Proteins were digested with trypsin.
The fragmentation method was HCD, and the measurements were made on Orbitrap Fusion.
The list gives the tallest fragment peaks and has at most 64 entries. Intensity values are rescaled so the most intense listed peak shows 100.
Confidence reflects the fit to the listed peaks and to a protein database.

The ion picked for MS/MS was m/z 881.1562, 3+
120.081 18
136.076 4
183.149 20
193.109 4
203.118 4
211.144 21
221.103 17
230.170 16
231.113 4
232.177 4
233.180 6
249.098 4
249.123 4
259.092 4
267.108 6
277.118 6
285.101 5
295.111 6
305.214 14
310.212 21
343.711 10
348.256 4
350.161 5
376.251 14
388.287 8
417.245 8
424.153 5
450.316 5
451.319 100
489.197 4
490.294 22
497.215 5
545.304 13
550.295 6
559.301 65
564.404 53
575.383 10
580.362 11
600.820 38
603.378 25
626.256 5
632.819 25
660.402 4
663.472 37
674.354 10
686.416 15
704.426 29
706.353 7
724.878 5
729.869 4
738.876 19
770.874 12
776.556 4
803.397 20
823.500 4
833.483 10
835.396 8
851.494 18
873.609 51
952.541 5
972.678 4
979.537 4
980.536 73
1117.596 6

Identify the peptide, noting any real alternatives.
[TMTpro]-ANITFEHM[Oxidation]FEEVPIVIK[TMTpro] (0.99)

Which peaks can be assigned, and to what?
F immonium at 120.08; int. PI-CO at 183.15; int. PI at 211.14; int. TF-H2O at 231.11; int. EH-H2O at 249.10; int. TF at 249.12; int. EE at 259.09; int. EH at 267.11; int. FE at 277.12; int. HM[Oxidation] at 285.10; int. M[Oxidation]F at 295.11; tag ion at 305.21; int. VPI at 310.21; a1 at 348.26; b1 at 376.25; int. M[Oxidation]FE at 424.15; y1 at 451.32; b2 at 490.29; b7-H2O 2+ at 550.30; b7 2+ at 559.30; y2 at 564.40; a3 at 575.38; b3 at 603.38; b8 2+ at 632.82; y3 at 663.47; b4-H2O at 686.42; b4 at 704.43; b9 2+ at 706.35; b10 2+ at 770.87; y4 at 776.56; a5 at 823.50; b5-H2O at 833.48; b11 2+ at 835.40; b5 at 851.49; y5 at 873.61; a6 at 952.54; y6 at 972.68; b6 at 980.54; b7 at 1117.60

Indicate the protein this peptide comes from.
Eukaryotic translation initiation factor 3 subunit H (Eif3h, Q6P9U8), residues 190 to 206.

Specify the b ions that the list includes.
b1, b2, b3, b4, b5, b6, b7, b8, b9, b10 and b11.

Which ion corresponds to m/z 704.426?
m/z 704.426 is due to b4, that is, the first 4 residues (ANIT), charge 1+.

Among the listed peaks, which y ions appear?
y1, y2, y3, y4, y5 and y6.